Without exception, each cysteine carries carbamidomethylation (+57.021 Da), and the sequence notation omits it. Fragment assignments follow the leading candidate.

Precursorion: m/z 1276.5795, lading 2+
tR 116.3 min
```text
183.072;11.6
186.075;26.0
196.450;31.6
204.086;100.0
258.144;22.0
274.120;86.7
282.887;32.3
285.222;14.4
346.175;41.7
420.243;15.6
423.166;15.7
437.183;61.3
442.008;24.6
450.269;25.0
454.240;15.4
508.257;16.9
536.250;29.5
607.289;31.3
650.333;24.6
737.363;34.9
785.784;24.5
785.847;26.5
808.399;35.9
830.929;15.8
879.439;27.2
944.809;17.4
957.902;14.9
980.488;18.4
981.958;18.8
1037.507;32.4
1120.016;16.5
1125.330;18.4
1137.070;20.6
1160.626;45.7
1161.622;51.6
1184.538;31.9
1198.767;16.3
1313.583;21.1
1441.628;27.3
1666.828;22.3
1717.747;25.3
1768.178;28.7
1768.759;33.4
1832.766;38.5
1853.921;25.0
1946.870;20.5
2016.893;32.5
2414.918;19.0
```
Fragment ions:
650.333  y6
737.363  y7 +S
808.399  y8 +A
879.439  y9 +A
980.488  y10 +T
1037.507  y11 +G
1184.538  y12 +M[Oxidation]
1313.583  y13 +E
1441.628  y14 +Q
785.847  y15 2+ +E
1717.747  y16 +F
1832.766  y17 +D
2016.893  y19 +AL
274.120  b2 +LC
437.183  b3 +Y
536.250  b4 +V
607.289  b5 +A
258.144  y2-H2O
508.257  a4
423.166  int CYV
Possible peptides:
  LCYVALDFEQEM[Oxidation]GTAASSSSLEK	0.99
Elemental formula: C108H170N26O41S2
Calculated mass: 2551.1458 Da
Order taken from the database: L1-C2, S18-K23

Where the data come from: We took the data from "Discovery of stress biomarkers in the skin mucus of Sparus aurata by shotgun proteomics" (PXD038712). Sample organism: Sparus aurata. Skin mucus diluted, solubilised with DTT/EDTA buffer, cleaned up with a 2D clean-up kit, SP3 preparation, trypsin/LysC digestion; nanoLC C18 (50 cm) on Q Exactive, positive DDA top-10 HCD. Sample details: material: skin mucus; treatment: hypoxia. Proteins were cut into peptides with trypsin. The mass spectrometer was Q Exactive.